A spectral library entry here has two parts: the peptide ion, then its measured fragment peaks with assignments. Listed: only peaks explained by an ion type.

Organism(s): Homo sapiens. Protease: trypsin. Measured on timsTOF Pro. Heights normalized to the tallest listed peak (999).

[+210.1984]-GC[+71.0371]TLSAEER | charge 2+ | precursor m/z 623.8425
248.107	21	internal C[+71.0371]T-CO
268.229	136	b1
276.100	25	internal C[+71.0371]T
287.139	24	y2-NH3
302.171	35	internal TLS
304.163	135	y2
414.272	43	a2
433.203	86	y3
442.277	26	b2
504.247	455	y4
525.310	40	b3-H2O
543.330	22	b3
591.275	999	y5
638.392	36	b4-H2O
686.351	40	y6-H2O
704.358	731	y6
805.405	731	y7
961.447	35	y8-H2O
979.443	92	y8
Confidence: fairly high, 90%

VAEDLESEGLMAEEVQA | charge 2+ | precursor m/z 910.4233
429.201	476	y4-NH3
528.273	526	b5
558.247	565	y5-NH3
646.307	654	y6
657.310	853	b6
744.340	377	b7
873.383	730	b8
912.393	359	b9-H2O
930.400	461	b9
947.462	641	y9
1043.493	999	b10
1174.529	531	b11
1245.565	471	b12
Confidence: high, 99%